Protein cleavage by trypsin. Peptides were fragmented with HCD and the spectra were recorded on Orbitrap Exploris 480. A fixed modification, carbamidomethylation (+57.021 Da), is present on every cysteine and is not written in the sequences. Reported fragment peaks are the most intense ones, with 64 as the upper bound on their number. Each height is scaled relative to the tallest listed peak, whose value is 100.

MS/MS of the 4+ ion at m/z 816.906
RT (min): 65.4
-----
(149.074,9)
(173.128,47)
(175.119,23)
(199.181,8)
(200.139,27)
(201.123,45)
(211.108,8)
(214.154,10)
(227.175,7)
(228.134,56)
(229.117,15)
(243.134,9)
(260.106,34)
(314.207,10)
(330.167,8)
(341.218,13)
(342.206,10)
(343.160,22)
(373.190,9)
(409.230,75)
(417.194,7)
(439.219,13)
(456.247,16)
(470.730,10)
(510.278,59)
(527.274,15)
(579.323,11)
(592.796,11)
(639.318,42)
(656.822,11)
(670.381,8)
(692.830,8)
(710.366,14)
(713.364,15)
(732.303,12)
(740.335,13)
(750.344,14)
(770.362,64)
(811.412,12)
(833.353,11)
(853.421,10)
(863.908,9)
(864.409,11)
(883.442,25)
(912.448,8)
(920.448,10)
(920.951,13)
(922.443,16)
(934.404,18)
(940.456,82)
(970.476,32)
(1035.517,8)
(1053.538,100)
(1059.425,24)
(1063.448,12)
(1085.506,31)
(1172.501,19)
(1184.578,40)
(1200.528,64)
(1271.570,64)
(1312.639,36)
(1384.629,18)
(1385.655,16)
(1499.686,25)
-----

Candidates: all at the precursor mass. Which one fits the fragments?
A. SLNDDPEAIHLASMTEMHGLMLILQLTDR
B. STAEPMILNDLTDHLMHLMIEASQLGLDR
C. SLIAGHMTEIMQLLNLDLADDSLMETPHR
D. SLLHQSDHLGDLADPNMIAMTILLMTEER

Candidate C.

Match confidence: confident
Peaks accounted for:
ion	m/z
b10	1053.538
b9	940.456
y3	409.230
y11	1271.570
y10	1200.528
y6	770.362
y4	510.278
int LN	228.134
a2	173.128
b2	201.123
y5	639.318
b11	1184.578
b12	1312.639
int MQ	260.106
y8	970.476
y9	1085.506
int LN-CO	200.139
y13	1499.686
y7	883.442
y1	175.119
int NLD	343.160
b9-H2O	922.443
int LNLD	456.247
b10^2+	527.274
int LD	229.117
b13^2+	713.364
b7	710.366
y13^2+	750.344
int LLN	341.218
y16^2+ isotope	920.951
b8	811.412
b11^2+	592.796
b12^2+	656.822
y15^2+ isotope	864.409
b6	579.323
y16^2+	920.448
b3	314.207
b9^2+	470.730
int EI	243.134
y15^2+	863.908
int IMQ	373.190
y12^2+	692.830
b10-H2O	1035.517
int LI-CO	199.181
int LI	227.175